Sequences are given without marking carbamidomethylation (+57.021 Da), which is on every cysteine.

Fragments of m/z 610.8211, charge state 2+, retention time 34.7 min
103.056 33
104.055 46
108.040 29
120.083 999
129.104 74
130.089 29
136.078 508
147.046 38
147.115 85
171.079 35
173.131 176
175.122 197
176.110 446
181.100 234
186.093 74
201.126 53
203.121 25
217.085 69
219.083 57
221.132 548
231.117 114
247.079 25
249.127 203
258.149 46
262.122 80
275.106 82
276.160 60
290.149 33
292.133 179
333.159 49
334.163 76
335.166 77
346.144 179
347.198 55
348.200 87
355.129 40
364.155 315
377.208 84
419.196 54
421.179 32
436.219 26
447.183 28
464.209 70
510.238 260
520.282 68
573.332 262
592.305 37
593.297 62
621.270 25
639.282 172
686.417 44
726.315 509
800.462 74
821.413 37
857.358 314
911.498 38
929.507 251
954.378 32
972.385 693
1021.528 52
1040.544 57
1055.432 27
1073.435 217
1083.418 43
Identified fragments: 136.08 immonium Y | 573.33 y5 | 929.51 y8 | 292.13 b2 | 147.12 y1 | 377.21 y3 | 275.11 b2-NH3 | 129.10 y1-H2O | 800.46 y7 | 520.28 y9-H2O++ | 276.16 y2 | 1040.54 y9-NH3 | 258.15 y2-H2O | 686.42 y6 | 911.50 y8-H2O | 421.18 b3 | 130.09 y1-NH3
Candidate: YQENLPVTEK
Reliability: secure, 99%
Modified residues: none; Calculated mass: 1219.6085 Da; Error: +15.7 ppm; Matched intensity: 22%; Backbone bonds with an ion: 7 of 9; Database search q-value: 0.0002; Measured neutral mass: 1219.628 Da
Another precursor seems to contribute: FTDMSEGYDR [z=2] - 175.12 y1 | 249.13 b2 | 290.15 y2 | 364.16 b3 | 510.24 y4 | 639.28 y5 | 726.32 y6 | 857.36 y7 | 972.39 y8 | 1073.44 y9

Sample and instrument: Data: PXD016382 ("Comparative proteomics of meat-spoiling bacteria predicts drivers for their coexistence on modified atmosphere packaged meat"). The digest was prepared with trypsin. The measurements used Q Exactive HF-X as the mass spectrometer and HCD for fragmentation.